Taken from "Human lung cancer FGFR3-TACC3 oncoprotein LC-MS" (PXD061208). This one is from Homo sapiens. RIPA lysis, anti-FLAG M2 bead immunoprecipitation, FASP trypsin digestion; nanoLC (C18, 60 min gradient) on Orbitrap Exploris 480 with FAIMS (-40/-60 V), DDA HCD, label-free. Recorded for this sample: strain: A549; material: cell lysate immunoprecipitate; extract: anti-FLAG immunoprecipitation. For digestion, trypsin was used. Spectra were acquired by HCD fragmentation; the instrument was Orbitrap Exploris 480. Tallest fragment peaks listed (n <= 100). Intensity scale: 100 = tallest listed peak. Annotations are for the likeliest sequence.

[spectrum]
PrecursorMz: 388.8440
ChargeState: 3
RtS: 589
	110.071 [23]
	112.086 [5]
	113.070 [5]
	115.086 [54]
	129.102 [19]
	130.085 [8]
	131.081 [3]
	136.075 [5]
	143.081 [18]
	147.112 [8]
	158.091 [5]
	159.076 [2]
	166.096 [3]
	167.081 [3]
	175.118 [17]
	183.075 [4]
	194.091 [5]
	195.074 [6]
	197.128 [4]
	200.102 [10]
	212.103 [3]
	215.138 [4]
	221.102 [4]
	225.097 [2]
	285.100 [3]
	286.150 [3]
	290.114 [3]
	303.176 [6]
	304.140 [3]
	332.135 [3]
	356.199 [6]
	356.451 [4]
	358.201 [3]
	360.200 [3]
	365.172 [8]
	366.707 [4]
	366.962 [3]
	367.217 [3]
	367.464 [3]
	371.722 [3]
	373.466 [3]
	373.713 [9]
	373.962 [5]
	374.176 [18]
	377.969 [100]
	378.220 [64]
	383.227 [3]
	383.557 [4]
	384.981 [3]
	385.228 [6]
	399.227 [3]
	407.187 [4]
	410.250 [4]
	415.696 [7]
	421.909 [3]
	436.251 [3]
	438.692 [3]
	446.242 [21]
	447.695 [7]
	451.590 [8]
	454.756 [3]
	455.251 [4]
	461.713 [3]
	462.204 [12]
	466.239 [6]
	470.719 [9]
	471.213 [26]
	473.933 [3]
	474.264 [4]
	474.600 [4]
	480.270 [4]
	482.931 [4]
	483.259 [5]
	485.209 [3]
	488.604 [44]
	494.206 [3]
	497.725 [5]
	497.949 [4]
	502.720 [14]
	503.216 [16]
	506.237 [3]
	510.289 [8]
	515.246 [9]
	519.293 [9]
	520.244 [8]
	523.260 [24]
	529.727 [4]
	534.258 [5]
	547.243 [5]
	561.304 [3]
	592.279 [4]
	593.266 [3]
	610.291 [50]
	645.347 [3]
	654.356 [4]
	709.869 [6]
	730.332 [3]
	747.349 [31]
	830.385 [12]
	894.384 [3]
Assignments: [(175.118, "y1"), (303.176, "y2"), (466.239, "y3"), (523.260, "y4"), (610.291, "y5"), (747.349, "y6"), (374.176, "y6(2+)"), (894.384, "y7"), (447.695, "y7(2+)"), (547.243, "y9(2+)"), (143.081, "b2"), (158.091, "y1-NH3"), (286.150, "y2-NH3"), (506.237, "y4-NH3"), (592.279, "y5-H2O"), (593.266, "y5-NH3"), (365.172, "y6-H2O(2+)"), (830.385, "y7-CH4SO"), (415.696, "y7-CH4SO(2+)"), (438.692, "y7-H2O(2+)"), (502.720, "y8-H2O(2+)"), (503.216, "y8-NH3(2+)"), (515.246, "y9-CH4SO(2+)"), (115.086, "a2"), (110.071, "imm(H)"), (112.086, "imm(R-NH3)"), (136.075, "imm(Y)")]
Peptide: AAQM[+15.9949]HSGYQR
Est. probability: 99%
Modified residues: oxidation on M4
Mass error: -3.4 ppm
Bonds covered: 9 of 9
Residues whose order the peaks leave open: none